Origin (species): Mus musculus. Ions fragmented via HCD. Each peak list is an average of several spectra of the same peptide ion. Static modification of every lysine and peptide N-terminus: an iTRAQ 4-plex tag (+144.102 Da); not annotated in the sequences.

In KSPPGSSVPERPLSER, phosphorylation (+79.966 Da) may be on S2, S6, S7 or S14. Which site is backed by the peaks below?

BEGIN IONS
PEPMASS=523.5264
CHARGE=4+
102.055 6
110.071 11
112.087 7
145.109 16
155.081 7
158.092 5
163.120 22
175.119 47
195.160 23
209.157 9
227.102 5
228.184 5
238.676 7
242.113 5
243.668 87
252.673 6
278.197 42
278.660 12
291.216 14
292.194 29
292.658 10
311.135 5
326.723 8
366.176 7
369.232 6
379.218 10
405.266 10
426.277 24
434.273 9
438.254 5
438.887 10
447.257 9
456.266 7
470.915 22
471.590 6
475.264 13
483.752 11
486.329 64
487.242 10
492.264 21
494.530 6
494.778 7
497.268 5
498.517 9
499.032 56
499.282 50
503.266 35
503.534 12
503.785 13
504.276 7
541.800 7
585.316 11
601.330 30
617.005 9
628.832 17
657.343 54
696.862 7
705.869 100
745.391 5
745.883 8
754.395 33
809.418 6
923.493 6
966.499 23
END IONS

Position of the modification: S2. Written out: KS[Phospho]PPGSSVPERPLSER. Judged by y14+++ at 503.266, y12++ at 657.343 and y13++ at 705.869, the fit is to S2 and not to S6. When tested against y14+++ at 503.266, y12++ at 657.343 and y13++ at 705.869, the placement at S2 holds and the placement at S7 does not. The ion evidence from y14+++ at 503.266, y12++ at 657.343 and y13++ at 705.869 matches a modified S2 and not a modification on S14.

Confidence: 99%
Assignments: imm. E = 102.055, imm. R-NH3 = 112.087, intact tag = 145.109, PG internal = 155.081, y1-NH3 = 158.092, y1 = 175.119, b1++ = 209.157, PE internal = 227.102, PGS internal = 242.113, b2-H3PO4++ = 243.668, b3-H3PO4++ = 292.194, b2++ = 292.658, b5-H3PO4++ = 369.232, y6++ = 379.218, b7-H3PO4++ = 456.266, y13+++ = 470.915, y8-NH3++ = 483.752, b2-H3PO4 = 486.329, y8++ = 492.264, p-H3PO4++++ = 499.032, p-H3PO4++++ M+1 = 499.282, y14+++ = 503.266, y4 = 504.276, y9++ = 541.800, y10++ = 585.316, y5 = 601.330, y11++ = 628.832, y12++ = 657.343, y13-H2O++ = 696.862, y13++ = 705.869, y14-H2O++ = 745.391, b11++ = 745.883, y14++ = 754.395, y8-NH3 = 966.499